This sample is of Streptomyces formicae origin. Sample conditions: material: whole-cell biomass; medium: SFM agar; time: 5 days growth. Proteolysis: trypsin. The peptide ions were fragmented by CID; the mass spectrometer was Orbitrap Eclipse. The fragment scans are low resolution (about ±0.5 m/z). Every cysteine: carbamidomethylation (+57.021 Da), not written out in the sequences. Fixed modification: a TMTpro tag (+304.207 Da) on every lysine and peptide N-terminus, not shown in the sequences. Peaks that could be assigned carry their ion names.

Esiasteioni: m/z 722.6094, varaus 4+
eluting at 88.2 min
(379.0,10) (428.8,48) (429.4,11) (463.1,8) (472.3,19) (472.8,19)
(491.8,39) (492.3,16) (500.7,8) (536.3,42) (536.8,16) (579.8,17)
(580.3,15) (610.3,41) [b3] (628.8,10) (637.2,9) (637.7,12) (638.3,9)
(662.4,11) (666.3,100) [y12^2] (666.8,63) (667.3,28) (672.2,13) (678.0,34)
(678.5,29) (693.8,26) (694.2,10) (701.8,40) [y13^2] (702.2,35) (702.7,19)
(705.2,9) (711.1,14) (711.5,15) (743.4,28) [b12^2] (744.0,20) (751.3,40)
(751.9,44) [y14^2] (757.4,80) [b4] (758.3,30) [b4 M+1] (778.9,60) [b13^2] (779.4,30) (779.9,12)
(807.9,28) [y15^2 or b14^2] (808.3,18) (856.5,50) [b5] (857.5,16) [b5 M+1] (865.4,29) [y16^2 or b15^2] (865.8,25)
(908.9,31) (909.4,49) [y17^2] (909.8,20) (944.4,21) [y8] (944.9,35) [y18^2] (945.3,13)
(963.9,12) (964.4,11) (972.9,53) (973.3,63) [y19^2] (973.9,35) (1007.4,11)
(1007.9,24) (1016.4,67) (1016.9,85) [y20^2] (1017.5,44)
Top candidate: YAAFVSGASDLVAGDTNGHDDVFVR
Chance of being right: 99%
Competing matches: none
Mods: only the fixed ones
Elemental formula: C121[13C]7H192N32[15N]2O42
Precursor error: -0.8 ppm
Share of listed intensity explained: 43%
Bonds covered: 10 of 24
Source protein: WD40 domain protein beta Propeller (KY5_5701, A0A291QG87)
Organism: Streptomyces formicae
Residues the ladder does not order: Y1-A3, S9-L11, G14-N17, G18-R25